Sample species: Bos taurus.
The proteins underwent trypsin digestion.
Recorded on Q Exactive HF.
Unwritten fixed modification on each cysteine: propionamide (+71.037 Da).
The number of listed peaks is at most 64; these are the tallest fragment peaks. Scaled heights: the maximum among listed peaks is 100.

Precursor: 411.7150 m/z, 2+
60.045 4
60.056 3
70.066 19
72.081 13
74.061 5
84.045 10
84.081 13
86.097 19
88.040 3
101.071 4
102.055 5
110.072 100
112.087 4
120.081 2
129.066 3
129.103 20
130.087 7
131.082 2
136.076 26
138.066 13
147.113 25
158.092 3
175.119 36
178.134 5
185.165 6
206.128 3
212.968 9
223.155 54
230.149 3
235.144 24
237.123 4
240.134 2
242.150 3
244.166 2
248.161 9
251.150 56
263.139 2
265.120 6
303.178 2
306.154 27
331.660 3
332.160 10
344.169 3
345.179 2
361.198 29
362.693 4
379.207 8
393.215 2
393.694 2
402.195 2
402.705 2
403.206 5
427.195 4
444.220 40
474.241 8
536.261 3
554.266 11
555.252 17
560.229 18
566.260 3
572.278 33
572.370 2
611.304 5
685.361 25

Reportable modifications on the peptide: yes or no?
The answer is no.

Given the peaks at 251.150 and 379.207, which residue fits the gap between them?
With a residue mass of 128.059, glutamine (Q) matches the gap of 128.057.

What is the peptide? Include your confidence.
HLQPGDR
Match confidence: highly likely

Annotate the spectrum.
- immonium P, 70.066
- immonium Q-NH3, 84.045
- immonium L/I, 86.097
- immonium D, 88.040
- immonium Q, 101.071
- immonium H, 110.072
- immonium R-NH3, 112.087
- y1-NH3, 158.092
- y1, 175.119
- a2, 223.155
- internal LQ, 242.150
- b2, 251.150
- b3-H2O, 361.198
- b3, 379.207
- p-H2O++, 402.705
- y4-NH3, 427.195
- y4, 444.220
- y5-H2O, 554.266
- y5-NH3, 555.252
- y5, 572.278
- y6, 685.361

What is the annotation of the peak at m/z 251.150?
m/z 251.150, ion b2, the first 2 residues (HL), charge 1+.

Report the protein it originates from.
Sorbitol dehydrogenase (SORD, Q58D31), residues 84 to 90.